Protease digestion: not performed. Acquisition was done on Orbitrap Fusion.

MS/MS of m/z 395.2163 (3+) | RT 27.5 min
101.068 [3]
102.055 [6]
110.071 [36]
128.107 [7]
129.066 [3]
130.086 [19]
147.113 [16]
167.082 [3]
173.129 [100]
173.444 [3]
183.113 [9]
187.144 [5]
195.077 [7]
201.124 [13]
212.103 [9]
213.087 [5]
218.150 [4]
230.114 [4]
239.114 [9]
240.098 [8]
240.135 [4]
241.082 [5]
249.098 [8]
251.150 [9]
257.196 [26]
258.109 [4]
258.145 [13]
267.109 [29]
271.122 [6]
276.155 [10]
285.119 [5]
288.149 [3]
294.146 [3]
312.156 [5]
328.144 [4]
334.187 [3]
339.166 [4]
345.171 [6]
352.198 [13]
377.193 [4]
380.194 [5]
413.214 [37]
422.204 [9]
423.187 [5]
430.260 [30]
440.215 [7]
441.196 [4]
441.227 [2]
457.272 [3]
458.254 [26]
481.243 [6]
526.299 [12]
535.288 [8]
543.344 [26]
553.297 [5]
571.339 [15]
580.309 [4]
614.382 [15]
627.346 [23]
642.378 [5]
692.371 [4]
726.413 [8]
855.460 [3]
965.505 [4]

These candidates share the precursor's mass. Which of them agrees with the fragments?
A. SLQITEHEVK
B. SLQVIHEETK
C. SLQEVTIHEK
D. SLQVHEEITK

The answer is C. For the b and y ions, the match counts are 3 for A, 3 for B, 8 for C and 3 for D.

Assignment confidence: 99%
Assigned peaks: imm(E) (102.055); imm(H) (110.071); y1-NH3+ (130.086); y1+ (147.113); a2+ (173.129); b2-H2O+ (183.113); b2+ (201.124); int. QE-CO (230.114); int. HE-CO (239.114); int. QE-H2O (240.098); int. HE-H2O (249.098); int. IH (251.150); int. QE (258.109); y2-H2O+ (258.145); int. HE (267.109); y2+ (276.155); b3-NH3+ (312.156); int. TIH-H2O (334.187); int. TIH (352.198); int. IHE (380.194); y3+ (413.214); b4-H2O+ (440.215); b4-NH3+ (441.196); int. TIHE (481.243); y4+ (526.299); y5+ (627.346); y6+ (726.413); y7+ (855.460); y8-H2O+ (965.505)